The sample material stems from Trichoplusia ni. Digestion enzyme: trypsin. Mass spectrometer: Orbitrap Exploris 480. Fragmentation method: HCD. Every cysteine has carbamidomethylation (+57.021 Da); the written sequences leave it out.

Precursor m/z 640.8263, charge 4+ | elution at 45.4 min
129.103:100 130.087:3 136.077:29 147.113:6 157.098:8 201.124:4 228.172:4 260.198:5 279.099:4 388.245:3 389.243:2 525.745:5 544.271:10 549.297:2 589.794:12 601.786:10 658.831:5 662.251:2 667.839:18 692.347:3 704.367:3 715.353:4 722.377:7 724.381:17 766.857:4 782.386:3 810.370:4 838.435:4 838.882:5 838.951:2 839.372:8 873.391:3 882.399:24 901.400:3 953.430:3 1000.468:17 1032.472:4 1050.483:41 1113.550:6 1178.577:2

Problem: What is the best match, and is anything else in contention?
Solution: VKETTYYDILGVKPTCTSDELK
ID confidence: 0.99

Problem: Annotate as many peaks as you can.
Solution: 147.113: y1 +K; 260.198: y2 +L; 389.243: y3 +E; 692.347: y6 +TSD; 953.430: y8 +TC; 1050.483: y9 +P; 525.745: y9 2+; 1178.577: y10 +K; 589.794: y10 2+; 667.839: y12 2+ +GV; 724.381: y13 2+ +L; 838.435: y15 2+ +DI; 228.172: b2 +VK; 722.377: b6; 1000.468: b8 +YD; 1113.550: b9 +I; 129.103: y1-H2O; 130.087: y1-NH3; 1032.472: y9-H2O; 658.831: y12-H2O 2+; 704.367: b6-H2O; 157.098: int GV; 279.099: int YD; 662.251: int PTCTSD; 136.077: imm. Y

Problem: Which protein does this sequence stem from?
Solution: DnaJ homolog subfamily A member 1 (LOC113500490, A0A7E5W8U8), residues 2 to 23.

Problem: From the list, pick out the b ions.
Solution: b2, b6, b8 and b9.

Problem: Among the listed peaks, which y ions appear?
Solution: y1, y2, y3, y6, y8, y9, y10, y12, y13 and y15.